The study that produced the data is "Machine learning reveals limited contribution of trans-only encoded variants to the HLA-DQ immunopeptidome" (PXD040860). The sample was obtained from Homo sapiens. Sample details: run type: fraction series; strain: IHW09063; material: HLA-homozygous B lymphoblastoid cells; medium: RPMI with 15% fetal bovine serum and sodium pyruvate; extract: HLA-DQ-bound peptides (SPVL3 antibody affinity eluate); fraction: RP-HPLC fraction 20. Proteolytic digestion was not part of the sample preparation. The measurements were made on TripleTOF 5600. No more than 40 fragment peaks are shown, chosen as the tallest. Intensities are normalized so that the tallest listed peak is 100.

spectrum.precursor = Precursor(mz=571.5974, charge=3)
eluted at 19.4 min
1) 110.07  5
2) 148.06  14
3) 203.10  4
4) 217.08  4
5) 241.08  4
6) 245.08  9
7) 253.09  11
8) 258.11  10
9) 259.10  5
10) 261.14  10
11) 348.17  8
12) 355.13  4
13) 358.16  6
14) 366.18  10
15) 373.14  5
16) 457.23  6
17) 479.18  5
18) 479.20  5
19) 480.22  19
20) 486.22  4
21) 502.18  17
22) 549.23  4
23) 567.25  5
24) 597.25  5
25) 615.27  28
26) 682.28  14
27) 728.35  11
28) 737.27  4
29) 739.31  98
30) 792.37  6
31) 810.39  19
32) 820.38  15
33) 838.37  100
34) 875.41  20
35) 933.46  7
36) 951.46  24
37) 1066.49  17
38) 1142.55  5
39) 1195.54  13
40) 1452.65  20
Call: HDINSDGVLDEQELE 99%
Mods: none
Calculated monoisotopic mass: 1711.7537 Da
Precursor mass error: +9.7 ppm
Matched intensity: 86%
Source protein: Nucleobindin-1 (NUCB1, Q02818)
Residues: 252-266
Observed mass: 1711.770 Da
Order not fixed by the main ion series: H1-D2, Q12-E13
Fragment annotation: 110.07 is Imm-H, 148.06 is y1, 217.08 is internal DE-CO, 245.08 is internal DE, 253.09 is b2, 258.11 is internal EQ, 261.14 is y2, 348.17 is b3-H2O, 355.13 is internal DEQ-H2O, 358.16 is internal LDE, 366.18 is b3, 373.14 is internal DEQ, 457.23 is internal VLDE, 480.22 is b4, 486.22 is internal LDEQ, 502.18 is internal DEQE, 549.23 is b5-H2O, 567.25 is b5, 682.28 is b6, 739.31 is b7, 810.39 is a8, 820.38 is b8-H2O, 838.37 is b8, 875.41 is y7, 933.46 is b9-H2O, 951.46 is b9, 1066.49 is b10, 1195.54 is b11, 1452.65 is b13